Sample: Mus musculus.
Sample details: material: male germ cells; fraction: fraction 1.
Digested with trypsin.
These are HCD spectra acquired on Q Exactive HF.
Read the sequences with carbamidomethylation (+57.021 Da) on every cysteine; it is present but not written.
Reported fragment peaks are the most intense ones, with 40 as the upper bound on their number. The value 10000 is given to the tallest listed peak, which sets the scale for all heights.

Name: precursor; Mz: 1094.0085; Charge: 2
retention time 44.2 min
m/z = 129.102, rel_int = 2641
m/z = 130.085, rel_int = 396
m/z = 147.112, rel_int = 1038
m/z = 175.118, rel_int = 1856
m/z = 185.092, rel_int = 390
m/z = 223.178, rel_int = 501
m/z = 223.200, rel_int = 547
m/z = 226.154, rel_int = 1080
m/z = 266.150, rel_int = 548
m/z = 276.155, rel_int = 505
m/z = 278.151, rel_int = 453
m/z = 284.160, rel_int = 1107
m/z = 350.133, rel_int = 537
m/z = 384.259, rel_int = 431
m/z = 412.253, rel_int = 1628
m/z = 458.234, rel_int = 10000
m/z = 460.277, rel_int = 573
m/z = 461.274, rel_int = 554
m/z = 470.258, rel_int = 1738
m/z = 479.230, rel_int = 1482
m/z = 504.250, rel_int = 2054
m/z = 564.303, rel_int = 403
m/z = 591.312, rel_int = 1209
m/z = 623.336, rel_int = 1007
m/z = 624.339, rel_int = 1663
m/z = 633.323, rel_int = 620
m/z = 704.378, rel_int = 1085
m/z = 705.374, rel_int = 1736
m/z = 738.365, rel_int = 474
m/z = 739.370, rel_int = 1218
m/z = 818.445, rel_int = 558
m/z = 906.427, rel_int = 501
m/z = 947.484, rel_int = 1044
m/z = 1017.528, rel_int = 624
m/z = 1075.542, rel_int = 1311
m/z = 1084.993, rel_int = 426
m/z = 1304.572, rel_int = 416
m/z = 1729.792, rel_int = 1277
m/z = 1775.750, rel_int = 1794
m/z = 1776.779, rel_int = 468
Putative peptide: KPSVPDTASPADDSFVDPGER (prob. 90%)
Modified residues: none
Formula: C93H143N25O36
Explained intensity: 45%
Cleavages seen: 7 of 20
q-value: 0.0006
Protein: SH2/SH3 adapter protein Nck1 (Nck1, Q99M51)
Protein positions: 83-103
Protein's organism: Mus musculus
Observed mass: 2186.002 Da
Stretches of unproven order: K1-P2, S3-V4, P5-D6, T7-S9, P10-D13, S14-D17, P18-E20
Ions assigned: 458.234 -> y_4, 175.118 -> y_1, 624.339 -> b_6, 412.253 -> b_4, 1729.792 -> b_17, 284.160 -> int. PSV, 226.154 -> b_2, 266.150 -> int. PSV-H2O, 350.133 -> int. DSF, 906.427 -> y_8, 384.259 -> a_4, 1304.572 -> y_12, 185.092 -> int. PS